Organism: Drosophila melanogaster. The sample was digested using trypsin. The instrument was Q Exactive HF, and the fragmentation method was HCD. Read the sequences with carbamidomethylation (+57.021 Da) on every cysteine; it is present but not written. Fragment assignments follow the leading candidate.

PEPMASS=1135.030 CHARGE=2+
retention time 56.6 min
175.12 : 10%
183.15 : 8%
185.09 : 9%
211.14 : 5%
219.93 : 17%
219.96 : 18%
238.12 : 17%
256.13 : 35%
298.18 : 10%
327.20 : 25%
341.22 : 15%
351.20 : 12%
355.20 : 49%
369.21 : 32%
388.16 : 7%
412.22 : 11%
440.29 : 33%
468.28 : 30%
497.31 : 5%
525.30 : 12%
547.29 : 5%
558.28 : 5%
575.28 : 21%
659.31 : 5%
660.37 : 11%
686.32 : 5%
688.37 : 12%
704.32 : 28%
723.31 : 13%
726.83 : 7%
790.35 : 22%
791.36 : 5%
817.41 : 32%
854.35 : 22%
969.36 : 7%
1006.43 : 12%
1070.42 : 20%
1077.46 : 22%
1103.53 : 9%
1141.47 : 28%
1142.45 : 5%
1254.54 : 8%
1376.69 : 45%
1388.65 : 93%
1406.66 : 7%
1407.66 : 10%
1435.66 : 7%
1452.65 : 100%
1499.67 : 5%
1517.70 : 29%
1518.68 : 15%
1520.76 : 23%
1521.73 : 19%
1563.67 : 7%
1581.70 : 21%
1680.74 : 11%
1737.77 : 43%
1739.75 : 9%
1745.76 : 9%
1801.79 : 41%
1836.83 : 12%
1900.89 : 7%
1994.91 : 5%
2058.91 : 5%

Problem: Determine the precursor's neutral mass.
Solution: Using (m/z − 1.00728) × 2, the mass is 2268.045 Da.

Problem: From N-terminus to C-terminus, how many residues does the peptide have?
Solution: 21 amino acid residues.

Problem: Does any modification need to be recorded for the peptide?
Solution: Yes, modified as follows: deamidation on Q8 and oxidation on M18.

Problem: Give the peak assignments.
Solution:
- 175.12: y1+
- 723.31: y6+
- 854.35: y7+
- 969.36: y8+
- 1070.42: y9+
- 1141.47: y10+
- 1254.54: y11+
- 1452.65: y13+
- 726.83: y13++
- 1581.70: y14+
- 791.36: y14++
- 1801.79: y16+
- 2058.91: y19+
- 211.14: b2+
- 298.18: b3+
- 369.21: b4+
- 468.28: b5+
- 525.30: b6+
- 688.37: b7+
- 817.41: b8+
- 659.31: y6-CH4SO+
- 1006.43: y9-CH4SO+
- 1077.46: y10-CH4SO+
- 1388.65: y13-CH4SO+
- 1563.67: y14-H2O+
- 1737.77: y16-CH4SO+
- 1994.91: y19-CH4SO+
- 351.20: b4-H2O+
- 183.15: a2+
- 341.22: a4+
- 440.29: a5+
- 497.31: a6+
- 660.37: a7+
- 238.12: internal PSA-H2O
- 256.13: internal PSA
- 355.20: internal PSAV
- 412.22: internal PSAVG
- 575.28: internal PSAVGY

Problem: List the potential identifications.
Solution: IPSAVGYQ[+0.9840]PTLATDMGSM[+15.9949]QER, probability 0.98

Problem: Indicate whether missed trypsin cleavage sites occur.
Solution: There are none.

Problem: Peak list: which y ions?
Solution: y1, y6, y7, y8, y9, y10, y11, y13, y14, y16 and y19.

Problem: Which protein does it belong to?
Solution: ATP synthase subunit beta, mitochondrial (ATPsynbeta, Q05825), residues 302 to 322; the same sequence is also encoded elsewhere (other genes: 1).